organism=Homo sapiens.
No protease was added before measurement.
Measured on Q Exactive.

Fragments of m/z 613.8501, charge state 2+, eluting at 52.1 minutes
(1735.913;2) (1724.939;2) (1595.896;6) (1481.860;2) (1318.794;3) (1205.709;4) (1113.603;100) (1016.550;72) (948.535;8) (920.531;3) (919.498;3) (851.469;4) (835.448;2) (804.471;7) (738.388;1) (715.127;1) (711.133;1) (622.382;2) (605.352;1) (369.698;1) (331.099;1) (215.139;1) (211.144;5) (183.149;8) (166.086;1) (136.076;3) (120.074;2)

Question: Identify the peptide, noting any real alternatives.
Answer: {"IPPDQQRLIF": 0.99}

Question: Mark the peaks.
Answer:
y9: 1113.603
y8: 1016.550
a2: 183.149
y6: 804.471
b2: 211.144
y7: 919.498
b7: 835.448
y1: 166.086
int(PDQQRL): 738.388

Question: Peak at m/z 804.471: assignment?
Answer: The signal at m/z 804.471 corresponds to y6, namely the last 6 residues (QQRLIF), charge 1+.

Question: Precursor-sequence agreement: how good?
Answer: Calculation gives m/z 613.8482, hence an error of +3.0 ppm.

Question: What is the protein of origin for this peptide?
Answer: Ubiquitin-ribosomal protein eL40 fusion protein (UBA52, P62987), residues 36 to 45; the same sequence is also encoded elsewhere (other genes: 3).